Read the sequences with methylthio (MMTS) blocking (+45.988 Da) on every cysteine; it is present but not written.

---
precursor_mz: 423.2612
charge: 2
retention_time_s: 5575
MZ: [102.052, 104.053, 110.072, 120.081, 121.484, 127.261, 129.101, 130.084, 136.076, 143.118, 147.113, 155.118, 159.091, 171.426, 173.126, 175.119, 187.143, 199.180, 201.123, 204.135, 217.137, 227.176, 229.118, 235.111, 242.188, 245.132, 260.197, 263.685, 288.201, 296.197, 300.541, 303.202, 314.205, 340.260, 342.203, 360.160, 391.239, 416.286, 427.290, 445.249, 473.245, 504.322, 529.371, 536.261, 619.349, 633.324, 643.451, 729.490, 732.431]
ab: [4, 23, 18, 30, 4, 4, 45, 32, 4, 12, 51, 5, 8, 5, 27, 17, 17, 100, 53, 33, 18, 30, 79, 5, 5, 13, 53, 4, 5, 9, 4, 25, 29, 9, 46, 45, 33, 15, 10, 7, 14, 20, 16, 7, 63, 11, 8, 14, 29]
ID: IIDIMLK (99%)
PTMs: none; Formula: C39H72N8O10S; Monoisotopic mass: 844.5092 Da; Cleavages seen: 6 of 6; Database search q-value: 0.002; Protein: Coiled-coil domain containing 134 (CCDC134, A0A8V0YA16); Location: 101-107; Protein's organism: Gallus gallus
Fragment annotation: immonium M = 104.053, y1-18 = 129.101, y1 = 147.113, a2 = 199.180, int IM-28 = 217.137, b2 = 227.176, int ID = 229.118, y2-18 = 242.188, int IM = 245.132, y2 = 260.197, a3 = 314.205, b3 = 342.203, int DIM = 360.160, y3 = 391.239, int IDIM = 473.245, y4 = 504.322, y5 = 619.349, y6 = 732.431
Probably mixed in: LSIILVGK (2+), giving b2 = 201.123, y2 = 204.135, y3 = 303.202, y4 = 416.286, b4 = 427.290, y5 = 529.371, y7 = 729.490

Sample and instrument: Sample source (organism): Gallus gallus. Experimental condition: strain: specific-pathogen-free White Leghorn; material: spleen; time: 4 days post-infection. Digest: trypsin. MS instrument: Q Exactive.